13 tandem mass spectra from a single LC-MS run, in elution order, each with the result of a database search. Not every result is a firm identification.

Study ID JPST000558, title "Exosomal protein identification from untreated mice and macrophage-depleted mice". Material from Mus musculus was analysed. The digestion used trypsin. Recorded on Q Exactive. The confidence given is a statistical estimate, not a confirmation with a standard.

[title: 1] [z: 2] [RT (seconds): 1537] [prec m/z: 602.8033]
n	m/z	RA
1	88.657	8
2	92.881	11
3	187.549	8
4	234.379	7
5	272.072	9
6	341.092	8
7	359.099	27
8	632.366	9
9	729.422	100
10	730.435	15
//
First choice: EC(+57.02)SVPTLDRK (0.60); or other (0.40)
Fragment assignments: 272.072: b_2-H2O+, 359.099: b_3-H2O+, 632.366: y_5+, 729.422: y_6+

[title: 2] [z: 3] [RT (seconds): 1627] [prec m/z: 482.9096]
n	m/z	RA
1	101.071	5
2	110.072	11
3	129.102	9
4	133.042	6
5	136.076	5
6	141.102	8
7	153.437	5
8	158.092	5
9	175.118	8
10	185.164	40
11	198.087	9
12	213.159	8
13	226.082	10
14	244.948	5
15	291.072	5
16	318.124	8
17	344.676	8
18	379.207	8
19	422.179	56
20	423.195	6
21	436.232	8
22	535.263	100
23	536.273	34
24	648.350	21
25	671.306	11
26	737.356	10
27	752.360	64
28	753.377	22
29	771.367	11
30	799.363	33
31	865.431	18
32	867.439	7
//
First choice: VDRGENQILSC(+57.02)R (0.90)
Formula: C57H99N21O21S | Calculated mass: 1445.7045 Da | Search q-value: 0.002 | Species: Mus musculus | Order taken from the database: V1-N6, S10-C11
Fragment assignments: 101.071: Imm-Q, 133.042: Imm-C(cam), 158.092: y_1-NH3+, 175.118: y_1+, 318.124: y_2-NH3+, 422.179: y_3+, 535.263: y_4+, 648.350: y_5+, 671.306: b_6+, 771.367: a_7+, 799.363: b_7+

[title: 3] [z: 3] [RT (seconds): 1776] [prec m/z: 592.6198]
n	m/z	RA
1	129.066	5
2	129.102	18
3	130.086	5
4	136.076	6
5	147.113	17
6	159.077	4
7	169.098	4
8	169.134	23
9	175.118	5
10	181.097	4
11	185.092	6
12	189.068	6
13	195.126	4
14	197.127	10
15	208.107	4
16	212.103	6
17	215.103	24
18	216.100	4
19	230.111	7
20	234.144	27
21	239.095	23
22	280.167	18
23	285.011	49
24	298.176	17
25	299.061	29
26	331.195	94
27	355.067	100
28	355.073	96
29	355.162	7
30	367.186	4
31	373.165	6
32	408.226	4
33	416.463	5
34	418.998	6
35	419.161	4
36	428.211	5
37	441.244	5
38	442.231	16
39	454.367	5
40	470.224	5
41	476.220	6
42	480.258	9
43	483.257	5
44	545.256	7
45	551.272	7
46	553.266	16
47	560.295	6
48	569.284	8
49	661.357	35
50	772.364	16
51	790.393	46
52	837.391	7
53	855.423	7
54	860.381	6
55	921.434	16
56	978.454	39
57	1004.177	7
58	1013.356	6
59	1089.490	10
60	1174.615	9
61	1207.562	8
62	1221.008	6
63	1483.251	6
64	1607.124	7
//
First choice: VDGTPVTQGMETTQPSK (0.99)
Formula: C73H122N20O29S | Calculated mass: 1774.8407 Da | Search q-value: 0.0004 | Order taken from the database: V1-D2, G3-T4, T7-Q8, T13-Q14
Fragment assignments: 129.102: y_1-H2O+, 130.086: y_1-NH3+, 147.113: y_1+, 159.077: int(GT), 169.134: int(PV-CO), 185.092: int(PS), 189.068: int(GM), 197.127: int(PV), 212.103: int(TQ-H2O), 215.103: b_2+, 230.111: int(TQ), 234.144: y_2+, 280.167: int(TPV-H2O), 298.176: int(TPV), 331.195: y_3+, 355.162: b_4-H2O+, 373.165: b_4+, 419.161: int(GMET), 428.211: int(TTQP), 441.244: y_4-H2O+, 442.231: y_4-NH3+, 470.224: b_5+, 483.257: int(PVTQG), 545.256: y_10-NH3++, 551.272: b_6-H2O+, 560.295: y_5+, 569.284: b_6+, 661.357: y_6+, 772.364: y_15-H2O++, 790.393: y_7+, 855.423: b_9+, 921.434: y_8+, 978.454: y_9+, 1089.490: y_10-NH3+, 1207.562: y_11+

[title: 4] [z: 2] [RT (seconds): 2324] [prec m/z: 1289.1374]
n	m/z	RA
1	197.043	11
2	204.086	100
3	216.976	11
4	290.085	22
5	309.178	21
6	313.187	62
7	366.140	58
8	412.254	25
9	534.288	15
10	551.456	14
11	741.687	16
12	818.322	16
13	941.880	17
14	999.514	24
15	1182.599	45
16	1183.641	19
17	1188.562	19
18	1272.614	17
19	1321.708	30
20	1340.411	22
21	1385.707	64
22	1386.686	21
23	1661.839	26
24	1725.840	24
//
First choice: AIQVYYNPDQPPKPGM(+15.99)IDSATQK (0.85); or other (0.15)
Formula: C114H177N29O37S | Calculated mass: 2576.2581 Da | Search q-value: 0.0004 | Species: Mus musculus | Order taken from the database: A1-Q3, Y5-N7, P8-Q10, K13-D18, S19-K23
Fragment assignments: 313.187: b_3+, 412.254: b_4+, 534.288: y_5+, 999.514: y_10-CH4SO+, 1188.562: y_21-NH3++, 1321.708: y_13-CH4SO+, 1385.707: y_13+, 1386.686: b_12+, 1661.839: y_16-CH4SO+, 1725.840: y_16+

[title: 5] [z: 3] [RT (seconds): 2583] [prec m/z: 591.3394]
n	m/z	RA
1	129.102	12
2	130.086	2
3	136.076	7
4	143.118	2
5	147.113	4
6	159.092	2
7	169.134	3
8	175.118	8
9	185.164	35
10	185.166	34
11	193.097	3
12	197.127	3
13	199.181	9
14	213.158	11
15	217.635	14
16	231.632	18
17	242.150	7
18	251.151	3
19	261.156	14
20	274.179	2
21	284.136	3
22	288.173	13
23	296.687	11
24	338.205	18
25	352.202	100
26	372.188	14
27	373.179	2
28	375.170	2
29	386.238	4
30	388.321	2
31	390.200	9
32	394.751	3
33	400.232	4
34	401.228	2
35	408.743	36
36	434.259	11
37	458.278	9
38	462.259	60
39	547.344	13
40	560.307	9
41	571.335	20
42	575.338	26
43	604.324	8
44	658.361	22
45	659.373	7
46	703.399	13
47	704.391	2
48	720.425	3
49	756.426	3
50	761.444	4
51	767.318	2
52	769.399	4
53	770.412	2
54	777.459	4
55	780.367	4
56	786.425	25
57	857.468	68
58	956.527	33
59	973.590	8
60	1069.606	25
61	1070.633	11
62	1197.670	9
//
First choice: RAPHIQLVAQSPWLR (0.99)
Formula: C81H130N26O19 | Calculated mass: 1771.0006 Da | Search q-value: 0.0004 | Order taken from the database: R1-H4, P12-L14
Fragment assignments: 159.092: Imm-W, 175.118: y_1+, 185.164: int(LV-CO), 213.158: int(LV), 231.632: b_4++, 242.150: int(IQ), 251.151: int(HI), 284.136: int(PW), 288.173: b_5++, 352.202: b_6++, 400.232: b_7-NH3++, 408.743: b_7++, 434.259: a_4+, 458.278: b_8++, 462.259: b_4+, 547.344: a_5+, 571.335: y_4+, 575.338: b_5+, 658.361: y_5+, 703.399: b_6+, 769.399: y_6-NH3+, 786.425: y_6+, 857.468: y_7+, 956.527: y_8+, 1069.606: y_9+, 1197.670: y_10+

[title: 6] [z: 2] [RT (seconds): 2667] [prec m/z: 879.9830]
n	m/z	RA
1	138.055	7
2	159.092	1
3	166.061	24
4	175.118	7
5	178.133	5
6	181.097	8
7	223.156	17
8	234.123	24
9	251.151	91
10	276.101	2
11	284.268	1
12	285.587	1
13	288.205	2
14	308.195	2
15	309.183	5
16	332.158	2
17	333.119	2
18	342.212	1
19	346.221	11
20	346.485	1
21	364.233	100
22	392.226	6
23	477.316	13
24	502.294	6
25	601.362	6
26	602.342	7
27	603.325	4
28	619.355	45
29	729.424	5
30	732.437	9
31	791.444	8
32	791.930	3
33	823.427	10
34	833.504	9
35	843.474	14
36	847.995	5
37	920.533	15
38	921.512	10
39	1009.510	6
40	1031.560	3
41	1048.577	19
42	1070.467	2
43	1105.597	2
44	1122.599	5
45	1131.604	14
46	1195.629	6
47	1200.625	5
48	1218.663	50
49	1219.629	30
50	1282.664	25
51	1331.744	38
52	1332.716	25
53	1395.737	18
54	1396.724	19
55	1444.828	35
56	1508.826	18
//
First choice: IHLISM(+15.99)QSTIPYALR (0.99)
Formula: C79H131N21O22S | Calculated mass: 1757.9498 Da | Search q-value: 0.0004 | Species: Mus musculus | Order taken from the database: P11-A13
Fragment assignments: 175.118: y_1+, 223.156: a_2+, 251.151: b_2+, 276.101: int(M(+15.99)Q), 288.205: y_2+, 342.212: y_3-NH3+, 346.221: b_3-H2O+, 364.233: b_3+, 477.316: b_4+, 619.355: y_5+, 732.437: y_6+, 791.444: y_14-CH4SO++, 823.427: y_14++, 833.504: y_7+, 920.533: y_8+, 1009.510: b_9-H2O+, 1031.560: y_9-NH3+, 1048.577: y_9+, 1122.599: b_10-H2O+, 1195.629: y_10+, 1219.629: b_11-H2O+, 1282.664: y_11+, 1331.744: y_12-CH4SO+, 1395.737: y_12+, 1444.828: y_13-CH4SO+, 1508.826: y_13+

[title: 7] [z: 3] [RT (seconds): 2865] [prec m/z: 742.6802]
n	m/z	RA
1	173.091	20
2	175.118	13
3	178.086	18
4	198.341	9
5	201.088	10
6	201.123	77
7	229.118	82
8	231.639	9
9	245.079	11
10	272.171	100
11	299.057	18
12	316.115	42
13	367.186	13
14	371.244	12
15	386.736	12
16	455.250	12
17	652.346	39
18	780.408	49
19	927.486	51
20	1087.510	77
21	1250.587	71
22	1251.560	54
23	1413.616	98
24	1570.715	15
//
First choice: VEAEDLGVYYC(+57.02)FQGSHVPR (0.99)
Formula: C99H144N26O31S | Calculated mass: 2225.0212 Da | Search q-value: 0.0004 | Species: Mus musculus | Order taken from the database: V1-E2, A3-V8, G14-H16
Fragment assignments: 173.091: int(EA-CO), 175.118: y_1+, 201.088: int(EA), 201.123: a_2+, 229.118: b_2+, 272.171: y_2+, 316.115: int(AED), 371.244: y_3+, 652.346: y_6+, 780.408: y_7+, 927.486: y_8+, 1087.510: y_9+, 1250.587: y_10+, 1413.616: y_11+

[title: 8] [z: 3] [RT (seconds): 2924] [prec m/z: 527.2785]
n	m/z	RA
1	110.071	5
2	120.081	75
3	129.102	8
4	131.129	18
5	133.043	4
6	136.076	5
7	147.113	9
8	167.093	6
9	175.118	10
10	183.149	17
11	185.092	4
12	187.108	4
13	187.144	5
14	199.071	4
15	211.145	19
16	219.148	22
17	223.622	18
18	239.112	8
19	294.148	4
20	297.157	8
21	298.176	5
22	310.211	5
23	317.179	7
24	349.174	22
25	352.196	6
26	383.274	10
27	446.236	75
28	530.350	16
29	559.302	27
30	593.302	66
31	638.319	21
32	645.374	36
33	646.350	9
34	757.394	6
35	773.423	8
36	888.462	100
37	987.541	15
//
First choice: RLLFDQDVFPSSR (0.99)
Formula: C71H110N20O21 | Calculated mass: 1578.8154 Da | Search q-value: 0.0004 | Species: Mus musculus | Order taken from the database: R1-L3, P10-S12
Fragment assignments: 120.081: Imm-F, 175.118: y_1+, 185.092: int(PS), 223.622: y_4++, 297.157: y_5++, 383.274: b_3+, 446.236: y_4+, 530.350: b_4+, 593.302: y_5+, 645.374: b_5+, 773.423: b_6+, 888.462: b_7+, 987.541: b_8+

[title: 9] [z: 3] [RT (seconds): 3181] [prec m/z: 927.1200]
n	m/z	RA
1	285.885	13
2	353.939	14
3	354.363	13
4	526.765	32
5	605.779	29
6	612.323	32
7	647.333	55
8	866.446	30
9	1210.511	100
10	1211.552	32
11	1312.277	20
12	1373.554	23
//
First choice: QRPGQGLEWIGAIYPGNSDTSYNQK (0.60); or other (0.40)
Fragment assignments: 526.765: b_9++, 605.779: y_11++, 647.333: b_12++, 866.446: b_8+, 1210.511: y_11+

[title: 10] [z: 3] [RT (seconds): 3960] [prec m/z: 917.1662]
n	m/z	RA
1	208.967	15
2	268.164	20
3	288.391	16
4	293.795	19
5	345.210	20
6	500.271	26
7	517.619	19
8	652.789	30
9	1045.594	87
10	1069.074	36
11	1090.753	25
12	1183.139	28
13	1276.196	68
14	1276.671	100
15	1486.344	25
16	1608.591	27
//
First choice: VVSVDISFRPLNETFPVVYIETPK (0.90)
Formula: C129H201N29O37 | Calculated mass: 2748.4738 Da | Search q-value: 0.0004 | Species: Mus musculus | Order taken from the database: S3-V4, S7-F15, P16-E21, T22-K24
Fragment assignments: 268.164: b_3-H2O+, 345.210: y_3+, 500.271: b_5+, 1045.594: y_9+, 1069.074: y_18++, 1183.139: y_20++, 1276.196: y_22++, 1276.671: y_11-NH3+

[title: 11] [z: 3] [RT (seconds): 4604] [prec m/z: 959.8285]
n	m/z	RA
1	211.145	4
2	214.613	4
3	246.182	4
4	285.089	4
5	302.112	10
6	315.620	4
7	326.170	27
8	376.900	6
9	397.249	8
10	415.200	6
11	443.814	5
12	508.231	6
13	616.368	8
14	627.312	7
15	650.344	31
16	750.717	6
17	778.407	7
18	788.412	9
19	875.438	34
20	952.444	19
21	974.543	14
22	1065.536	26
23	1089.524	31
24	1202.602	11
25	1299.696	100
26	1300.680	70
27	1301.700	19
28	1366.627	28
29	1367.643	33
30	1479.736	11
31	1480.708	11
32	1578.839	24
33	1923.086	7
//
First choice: KYFPETWIWDLVPLDVSGDGELAVK (0.90)
Formula: C137H201N29O39 | Calculated mass: 2876.4636 Da | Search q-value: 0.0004 | Species: Mus musculus | Order taken from the database: K1-W7, W9-D10, P13-L14, D15-V16, G18-D19, G20-A23, V24-K25
Fragment assignments: 211.145: int(PL), 246.182: y_2+, 302.112: int(WD), 326.170: int(PLD), 616.368: y_6+, 627.312: int(PETWI), 650.344: y_13++, 788.412: y_8+, 875.438: y_9+, 952.444: b_7+, 1065.536: b_8+, 1089.524: y_11+, 1299.696: y_13+, 1366.627: b_10+, 1479.736: b_11+

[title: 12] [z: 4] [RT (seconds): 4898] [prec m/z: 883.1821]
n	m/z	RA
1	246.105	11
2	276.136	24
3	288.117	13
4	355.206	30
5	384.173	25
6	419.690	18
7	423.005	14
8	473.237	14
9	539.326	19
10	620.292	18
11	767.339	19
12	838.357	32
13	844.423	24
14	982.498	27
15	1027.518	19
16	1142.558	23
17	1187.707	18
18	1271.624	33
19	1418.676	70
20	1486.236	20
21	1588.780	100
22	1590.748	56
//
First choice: FQSSAVM(+15.99)ALQEASEAYLVGLFEDTNLC(+57.02)AIHAK (0.90)
Formula: C155H241N39O51S2 | Calculated mass: 3528.6905 Da | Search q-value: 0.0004 | Order taken from the database: F1-Q2, S3-V6, A8-A15, Y16-L17, G19-L20, T24-C27, A28-I29, H30-K32
Fragment assignments: 246.105: int(SSA), 276.136: b_2+, 288.117: int(EAS), 355.206: y_3+, 539.326: y_5+, 620.292: b_6+, 767.339: b_7+, 844.423: y_15++, 982.498: y_17++, 1027.518: y_9+, 1142.558: y_10+, 1271.624: y_11+, 1418.676: y_12+, 1588.780: y_14+

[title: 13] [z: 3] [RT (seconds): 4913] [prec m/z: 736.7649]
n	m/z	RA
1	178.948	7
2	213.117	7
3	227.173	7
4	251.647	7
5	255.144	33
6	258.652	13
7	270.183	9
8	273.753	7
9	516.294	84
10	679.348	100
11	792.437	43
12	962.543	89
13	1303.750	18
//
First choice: SKLIQTIFTTIGLLYPFPR (0.90)
Formula: C107H170N24O26 | Calculated mass: 2207.2718 Da | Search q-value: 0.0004 | Species: Mus musculus | Order taken from the database: S1-I11, P16-R19
Fragment assignments: 227.173: int(LI), 255.144: y_2-NH3+, 258.652: y_4++, 516.294: y_4+, 679.348: y_5+, 792.437: y_6+, 962.543: y_8+, 1303.750: b_12+